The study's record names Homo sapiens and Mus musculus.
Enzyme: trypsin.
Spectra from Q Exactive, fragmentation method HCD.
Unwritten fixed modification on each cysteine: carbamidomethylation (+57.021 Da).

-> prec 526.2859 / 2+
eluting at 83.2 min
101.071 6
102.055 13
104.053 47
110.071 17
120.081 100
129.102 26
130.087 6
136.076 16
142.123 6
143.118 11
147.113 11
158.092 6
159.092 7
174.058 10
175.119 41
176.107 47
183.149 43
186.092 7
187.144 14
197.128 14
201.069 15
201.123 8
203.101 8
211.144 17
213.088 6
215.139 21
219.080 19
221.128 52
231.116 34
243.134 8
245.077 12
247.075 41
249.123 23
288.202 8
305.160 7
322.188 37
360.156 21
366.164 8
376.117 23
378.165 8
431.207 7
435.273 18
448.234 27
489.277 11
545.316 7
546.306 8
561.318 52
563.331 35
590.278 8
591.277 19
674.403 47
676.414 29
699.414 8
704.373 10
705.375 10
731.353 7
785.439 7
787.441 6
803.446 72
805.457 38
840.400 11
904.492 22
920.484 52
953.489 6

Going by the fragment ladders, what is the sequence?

Precursor m/z = 526.2859, charge = 2+, neutral mass = 1050.557 Da.

y series from the C-terminal end, starting value H2O + H+ (19.018):
y1 175.119: +156.101 = R
y2 288.202: +113.083 = L/I
y3 448.234: +160.032 = C(+57.02)
y4 561.318: +113.084 = L/I
y5 674.403: +113.085 = L/I
y6 803.446: +129.043 = E
y7 904.492: +101.046 = T
From the last y ion up to MH+: 147.07 = F

Start at 1.007 (a proton) and follow the b series from the N-terminus:
b2 249.123: +248.116 = a gap that fits F + T (order open)
b3 378.165: +129.042 = E

Peptide: FTEILCLR | calculated mass: 1050.553 Da. The masses do not tell L from I, so that choice is not read from the ladders.

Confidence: 99%
What each peak is:
y1 175.119
y2 288.202
y3 448.234
y4 561.318
y5 674.403
y6 803.446
y7 904.492
b2 249.123
b3 378.165
y1-NH3 158.092
y3-NH3 431.207
y6-H2O 785.439
b2-H2O 231.116
b3-H2O 360.156
a2 221.128
E immonium 102.055
F immonium 120.081
Probably mixed in: MDELQLFR (2+, m/z 526.26): b2 247.075, y2 322.188, b3 376.117, y3 435.273, y4 563.331, y5 676.414, y6 805.457, y7 920.484